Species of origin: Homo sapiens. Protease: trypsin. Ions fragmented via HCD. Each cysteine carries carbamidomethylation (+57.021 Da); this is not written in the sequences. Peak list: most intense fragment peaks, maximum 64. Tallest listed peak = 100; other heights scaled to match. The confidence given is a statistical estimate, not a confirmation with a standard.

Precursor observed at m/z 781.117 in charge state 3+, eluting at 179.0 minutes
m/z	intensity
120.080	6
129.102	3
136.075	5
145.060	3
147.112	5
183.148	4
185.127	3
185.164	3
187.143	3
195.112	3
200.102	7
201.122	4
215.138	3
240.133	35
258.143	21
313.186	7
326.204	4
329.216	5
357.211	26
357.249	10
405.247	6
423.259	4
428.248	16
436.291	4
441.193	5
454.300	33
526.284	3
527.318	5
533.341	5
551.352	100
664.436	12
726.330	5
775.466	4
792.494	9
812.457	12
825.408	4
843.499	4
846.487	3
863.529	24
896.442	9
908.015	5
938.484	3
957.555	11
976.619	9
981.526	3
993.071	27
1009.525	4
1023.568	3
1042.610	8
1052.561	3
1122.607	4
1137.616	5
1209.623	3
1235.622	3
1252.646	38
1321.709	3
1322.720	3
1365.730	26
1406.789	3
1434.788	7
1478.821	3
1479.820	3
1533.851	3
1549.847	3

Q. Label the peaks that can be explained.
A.
ion	m/z
y1 +K	147.112
y3 +PI	357.249
y4 +P	454.300
y5 +P	551.352
y6 +L	664.436
y7 +Q	792.494
y8 +A	863.529
y9 +I	976.619
y15²⁺	843.499
y16²⁺ +E	908.015
y17²⁺ +V	957.555
y19²⁺ +VA	1042.610
b1 +[Carbamyl]-T	145.060
b2 +L	258.143
b3 +V	357.211
b4 +A	428.248
b5 +V	527.318
b7 +ER	812.457
b10 +PLD	1137.616
b11 +D	1252.646
b12 +I	1365.730
b13 +I	1478.821
b14 +A	1549.847
y1-H2O	129.102
y4-H2O	436.291
y7-NH3	775.466
b2-H2O	240.133
b11-NH3	1235.622
a3	329.216
internal-IA	185.127
internal-PP	195.112
internal-AQ	200.102
internal-IAQ	313.186
internal-LPPP	405.247
internal-PLDD	441.193
b13 iso1	1479.820

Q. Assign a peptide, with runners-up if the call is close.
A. [Carbamyl]-TLVAVERPLDDIIAQLPPPIK
Confidence: 99%

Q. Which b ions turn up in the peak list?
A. b1, b2, b3, b4, b5, b7, b10, b11, b12, b13 and b14.

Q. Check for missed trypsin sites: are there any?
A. None.

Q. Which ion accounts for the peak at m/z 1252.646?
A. The ion b11 gives the peak at m/z 1252.646; it corresponds to the first 11 residues (TLVAVERPLDD), charge 1+.

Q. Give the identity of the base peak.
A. m/z 551.352 corresponds to y5, i.e. the last 5 residues (PPPIK), charge 1+.